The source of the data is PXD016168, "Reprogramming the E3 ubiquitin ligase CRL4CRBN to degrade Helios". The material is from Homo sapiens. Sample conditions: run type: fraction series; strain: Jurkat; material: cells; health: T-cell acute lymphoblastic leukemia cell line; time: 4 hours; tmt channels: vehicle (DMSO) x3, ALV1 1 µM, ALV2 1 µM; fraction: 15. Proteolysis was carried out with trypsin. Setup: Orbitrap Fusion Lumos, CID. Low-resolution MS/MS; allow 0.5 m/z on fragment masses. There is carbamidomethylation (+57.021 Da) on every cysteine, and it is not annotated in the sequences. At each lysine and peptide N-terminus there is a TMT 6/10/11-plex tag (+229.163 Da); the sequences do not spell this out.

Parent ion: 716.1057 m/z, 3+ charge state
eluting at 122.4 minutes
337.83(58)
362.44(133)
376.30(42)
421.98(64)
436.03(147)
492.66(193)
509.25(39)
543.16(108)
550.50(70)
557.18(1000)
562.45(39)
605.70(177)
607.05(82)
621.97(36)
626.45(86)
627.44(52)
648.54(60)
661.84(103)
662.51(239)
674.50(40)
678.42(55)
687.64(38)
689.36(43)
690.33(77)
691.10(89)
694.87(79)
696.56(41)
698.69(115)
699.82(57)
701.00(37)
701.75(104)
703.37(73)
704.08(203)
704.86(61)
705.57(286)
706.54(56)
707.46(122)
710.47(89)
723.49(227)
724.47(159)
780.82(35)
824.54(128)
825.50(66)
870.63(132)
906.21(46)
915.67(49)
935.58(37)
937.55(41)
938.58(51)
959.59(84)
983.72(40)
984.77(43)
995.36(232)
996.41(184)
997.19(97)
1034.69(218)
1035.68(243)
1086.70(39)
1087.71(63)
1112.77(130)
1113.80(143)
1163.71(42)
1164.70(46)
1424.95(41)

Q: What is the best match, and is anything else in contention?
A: SKPVLEPLTPPLGSPR (0.99)

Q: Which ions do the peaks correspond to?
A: 626.45 (y6) | 723.49 (y7) | 362.44 (y7^2+) | 824.54 (y8) | 937.55 (y9) | 1034.69 (y10) | 1163.71 (y11) | 915.67 (y15^2+) | 674.50 (b2) | 337.83 (b2^2+) | 870.63 (b4) | 436.03 (b4^2+) | 983.72 (b5) | 492.66 (b5^2+) | 1112.77 (b6) | 557.18 (b6^2+) | 605.70 (b7^2+) | 661.84 (b8^2+) | 710.47 (precursor-H2O^3+) | 825.50 (y8 isotope)

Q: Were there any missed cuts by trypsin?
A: Missed sites: 0.